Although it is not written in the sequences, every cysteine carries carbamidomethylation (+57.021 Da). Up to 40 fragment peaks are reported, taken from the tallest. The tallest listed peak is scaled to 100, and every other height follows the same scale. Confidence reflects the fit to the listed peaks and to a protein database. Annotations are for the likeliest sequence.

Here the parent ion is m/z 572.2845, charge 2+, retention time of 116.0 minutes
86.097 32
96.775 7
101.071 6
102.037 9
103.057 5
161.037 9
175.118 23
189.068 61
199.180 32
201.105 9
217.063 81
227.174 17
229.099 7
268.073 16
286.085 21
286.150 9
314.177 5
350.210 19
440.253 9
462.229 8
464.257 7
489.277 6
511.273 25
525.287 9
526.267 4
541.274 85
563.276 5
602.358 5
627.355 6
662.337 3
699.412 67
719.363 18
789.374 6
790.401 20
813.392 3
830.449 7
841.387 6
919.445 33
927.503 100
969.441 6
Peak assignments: 175.118 is y1 +R, 489.277 is y4 +SVQ, 602.358 is y5 +I, 699.412 is y6 +P, 350.210 is y6^2, 830.449 is y7 +M, 927.503 is y8 +P, 464.257 is y8^2, 217.063 is b2 +M[+15.9949]S[-18.0106], 841.387 is b8, 969.441 is b9 +Q, 286.150 is y2-NH3, 189.068 is a2, 813.392 is a8, 563.276 is prec-H2O^2, 201.105 is int PM-CO, 229.099 is int PM, 526.267 is int PMPIS, 86.097 is immonium L/I, 101.071 is immonium Q
Best hit: M[+15.9949]S[-18.0106]PMPISVQR
Posterior probability: 90%
Formula: C48H82N14O14S2 | Theoretical neutral mass: 1142.5576 Da | Error: -2.8 ppm | Matched intensity: 57% | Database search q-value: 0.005 | Observed mass: 1142.554 Da

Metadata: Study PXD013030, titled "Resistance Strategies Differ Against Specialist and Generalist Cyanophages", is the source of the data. Experimental condition: organism: Synechococcus; treatment: cyanophage infection. The digest was prepared with trypsin. Spectra from Q Exactive, fragmentation method HCD.